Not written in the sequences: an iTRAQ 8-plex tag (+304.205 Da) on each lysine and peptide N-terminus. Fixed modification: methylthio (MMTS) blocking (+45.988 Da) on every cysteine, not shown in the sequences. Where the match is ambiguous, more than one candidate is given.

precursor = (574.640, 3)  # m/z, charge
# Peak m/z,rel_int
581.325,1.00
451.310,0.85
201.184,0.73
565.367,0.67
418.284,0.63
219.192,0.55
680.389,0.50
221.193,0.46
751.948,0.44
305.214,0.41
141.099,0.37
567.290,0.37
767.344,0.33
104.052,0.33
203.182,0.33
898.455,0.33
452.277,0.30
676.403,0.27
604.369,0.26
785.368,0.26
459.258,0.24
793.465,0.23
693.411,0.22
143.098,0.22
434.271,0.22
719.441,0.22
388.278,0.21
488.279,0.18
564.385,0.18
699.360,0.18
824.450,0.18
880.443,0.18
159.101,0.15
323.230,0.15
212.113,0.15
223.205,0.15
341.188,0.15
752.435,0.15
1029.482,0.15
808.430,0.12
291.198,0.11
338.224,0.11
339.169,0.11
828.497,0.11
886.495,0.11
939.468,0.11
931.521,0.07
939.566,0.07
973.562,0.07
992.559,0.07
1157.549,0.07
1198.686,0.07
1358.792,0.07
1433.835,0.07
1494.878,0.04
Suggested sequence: LCMSLMQNK
Assignment confidence: almost certain
Other possibilities: none
Mods: only the fixed ones | Formula: C58[13C]14H128N18[15N]2O19S4 | Theoretical neutral mass: 1720.8958 Da | Matched intensity: 29% | Backbone bonds with an ion: 6 of 8 | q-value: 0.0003 | Protein's organism: Homo sapiens | Observed mass: 1720.898 Da | Order not shown by the fragments: L1-C2, M3-S4
Peaks accounted for:
451.310: y1
565.367: y2
693.411: y3
824.450: y4
567.290: b2
785.368: b4
898.455: b5
1029.482: b6
1157.549: b7
676.403: y3-NH3
767.344: b4-H2O
880.443: b5-H2O
104.052: imm. M

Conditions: The sample was sourced from Homo sapiens. Recorded for this sample: strain: Calu-3; material: cells. Digested with trypsin. Measurements were performed with TripleTOF 5600 as the instrument.